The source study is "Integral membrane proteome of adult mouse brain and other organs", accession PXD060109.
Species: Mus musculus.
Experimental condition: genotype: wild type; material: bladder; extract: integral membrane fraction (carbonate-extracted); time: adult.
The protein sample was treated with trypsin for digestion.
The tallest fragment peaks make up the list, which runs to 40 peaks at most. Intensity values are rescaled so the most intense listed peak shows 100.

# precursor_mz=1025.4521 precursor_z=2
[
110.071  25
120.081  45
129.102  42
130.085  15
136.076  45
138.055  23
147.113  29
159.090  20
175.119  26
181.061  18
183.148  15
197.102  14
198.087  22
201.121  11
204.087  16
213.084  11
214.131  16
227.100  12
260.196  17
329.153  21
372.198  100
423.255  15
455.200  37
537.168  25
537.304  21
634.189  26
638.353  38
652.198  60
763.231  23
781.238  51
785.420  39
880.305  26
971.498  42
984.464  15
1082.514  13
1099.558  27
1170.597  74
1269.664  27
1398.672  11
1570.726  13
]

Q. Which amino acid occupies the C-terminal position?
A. Lysine (K)

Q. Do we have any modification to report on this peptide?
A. The answer is yes: trioxidation on C4.

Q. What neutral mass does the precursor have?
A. 2048.890 Da, where the mass equals 2 times (m/z − 1.00728).

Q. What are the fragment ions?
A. y1+ = 147.11 | y2+ = 260.20 | y3+ = 423.26 | y4+ = 537.30 | y5+ = 638.35 | y6+ = 785.42 | y7+ = 971.50 | y8+ = 1099.56 | y9+ = 1170.60 | y10+ = 1269.66 | y13+ = 1570.73 | b2+ = 214.13 | b3+ = 329.15 | b5+ = 537.17 | b6+ = 652.20 | b7+ = 781.24 | b8+ = 880.31 | y1-H2O+ = 129.10 | y1-NH3+ = 130.09 | y8-NH3+ = 1082.51 | b2-NH3+ = 197.10 | b6-H2O+ = 634.19 | b7-H2O+ = 763.23 | imm(F) = 120.08 | imm(Y) = 136.08 | imm(W) = 159.09

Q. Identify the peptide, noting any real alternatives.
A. GRDC(triox)GDEVAQWFTNYLK (high)

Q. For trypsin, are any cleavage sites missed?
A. The chain stayed uncut after R2, which makes 1.

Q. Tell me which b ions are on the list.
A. b2, b3, b5, b6, b7 and b8.

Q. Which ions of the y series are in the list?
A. y1, y2, y3, y4, y5, y6, y7, y8, y9, y10 and y13.